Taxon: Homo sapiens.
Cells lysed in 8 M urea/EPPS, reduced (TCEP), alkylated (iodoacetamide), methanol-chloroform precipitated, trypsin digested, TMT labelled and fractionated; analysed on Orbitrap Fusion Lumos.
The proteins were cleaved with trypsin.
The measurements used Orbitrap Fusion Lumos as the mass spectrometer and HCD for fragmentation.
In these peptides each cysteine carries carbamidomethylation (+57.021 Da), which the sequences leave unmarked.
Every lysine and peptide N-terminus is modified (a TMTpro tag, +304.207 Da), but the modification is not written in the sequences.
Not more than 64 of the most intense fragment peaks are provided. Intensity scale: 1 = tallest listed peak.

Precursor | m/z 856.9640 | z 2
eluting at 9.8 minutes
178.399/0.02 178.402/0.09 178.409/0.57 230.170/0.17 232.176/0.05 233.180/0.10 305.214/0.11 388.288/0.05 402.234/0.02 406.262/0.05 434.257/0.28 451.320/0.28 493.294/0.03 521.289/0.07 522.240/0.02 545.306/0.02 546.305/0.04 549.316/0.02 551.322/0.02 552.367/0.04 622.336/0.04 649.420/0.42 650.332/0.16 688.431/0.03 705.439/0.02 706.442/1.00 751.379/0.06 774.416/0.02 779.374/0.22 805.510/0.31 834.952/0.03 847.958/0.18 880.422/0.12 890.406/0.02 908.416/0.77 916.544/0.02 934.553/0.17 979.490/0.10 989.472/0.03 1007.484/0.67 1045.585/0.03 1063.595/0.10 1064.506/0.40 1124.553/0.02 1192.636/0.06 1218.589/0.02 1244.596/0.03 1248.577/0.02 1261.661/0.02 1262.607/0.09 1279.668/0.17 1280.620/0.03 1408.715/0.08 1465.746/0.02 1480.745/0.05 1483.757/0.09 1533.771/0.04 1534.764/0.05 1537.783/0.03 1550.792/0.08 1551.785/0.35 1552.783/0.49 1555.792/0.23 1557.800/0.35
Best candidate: ESEEEVGPTK
Assignment confidence: near certain, 99%
Molecular formula: C61[13C]14H123N13[15N]4O27
Calculated monoisotopic mass: 1711.9125 Da
Matched intensity: 65%
Bonds covered: 9 of 9
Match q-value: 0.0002
Species: Homo sapiens
Order not shown by the fragments: none
Interpreted peaks: 706.442 -> y4, 908.416 -> b5, 1007.484 -> b6, 649.420 -> y3, 1064.506 -> b7, 805.510 -> y5, 451.320 -> y1, 434.257 -> b1, 779.374 -> b4, 847.958 -> parent-H2O^2+, 1279.668 -> y9, 934.553 -> y6, 650.332 -> b3, 880.422 -> a5, 305.214 -> intact tag, 979.490 -> a6, 1063.595 -> y7, 1262.607 -> b9, 521.289 -> b2, 1192.636 -> y8, 751.379 -> a4, 406.262 -> a1, 622.336 -> a3, 552.367 -> y2, 1244.596 -> b9-H2O, 1045.585 -> y7-H2O, 688.431 -> y4-H2O, 493.294 -> a2, 989.472 -> b6-H2O, 916.544 -> y6-H2O, 890.406 -> b5-H2O, 1261.661 -> y9-H2O